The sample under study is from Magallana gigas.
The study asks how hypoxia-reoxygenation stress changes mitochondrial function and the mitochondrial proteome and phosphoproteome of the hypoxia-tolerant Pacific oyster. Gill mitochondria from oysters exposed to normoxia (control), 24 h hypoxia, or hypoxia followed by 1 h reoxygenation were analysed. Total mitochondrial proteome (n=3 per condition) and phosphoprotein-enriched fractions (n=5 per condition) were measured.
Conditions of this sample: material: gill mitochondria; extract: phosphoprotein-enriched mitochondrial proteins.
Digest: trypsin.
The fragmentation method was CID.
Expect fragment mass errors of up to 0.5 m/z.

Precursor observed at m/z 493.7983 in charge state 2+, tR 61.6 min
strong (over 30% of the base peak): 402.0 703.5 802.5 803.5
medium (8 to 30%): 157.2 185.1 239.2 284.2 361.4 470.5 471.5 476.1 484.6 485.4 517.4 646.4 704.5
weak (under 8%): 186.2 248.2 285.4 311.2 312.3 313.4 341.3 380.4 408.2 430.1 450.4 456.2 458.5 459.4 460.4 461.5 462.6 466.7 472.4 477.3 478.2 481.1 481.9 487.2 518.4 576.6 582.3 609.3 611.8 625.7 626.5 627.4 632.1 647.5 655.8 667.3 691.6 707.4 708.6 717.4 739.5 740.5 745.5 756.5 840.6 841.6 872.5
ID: ALVGEGVLTK
Confidence: 0.99
Monoisotopic mass: 985.5808 Da
Precursor mass error: +1.3 ppm
Matched intensity: 72%
Backbone bonds with an ion: 7 of 9
Residues whose order the peaks leave open: A1-L2, G6-V7
Ions assigned:
m/z 157.2: a2
m/z 185.1: b2
m/z 248.2: y2
m/z 284.2: b3
m/z 341.3: b4
m/z 361.4: y3
m/z 402.0: y8²⁺
m/z 470.5: b5
m/z 484.6: precursor-H2O²⁺
m/z 517.4: y5
m/z 518.4: y5 isotope
m/z 626.5: b7
m/z 627.4: b7 isotope
m/z 646.4: y6
m/z 647.5: y6 isotope
m/z 703.5: y7
m/z 704.5: y7 isotope
m/z 739.5: b8
m/z 740.5: b8 isotope
m/z 802.5: y8
m/z 803.5: y8 isotope
m/z 840.6: b9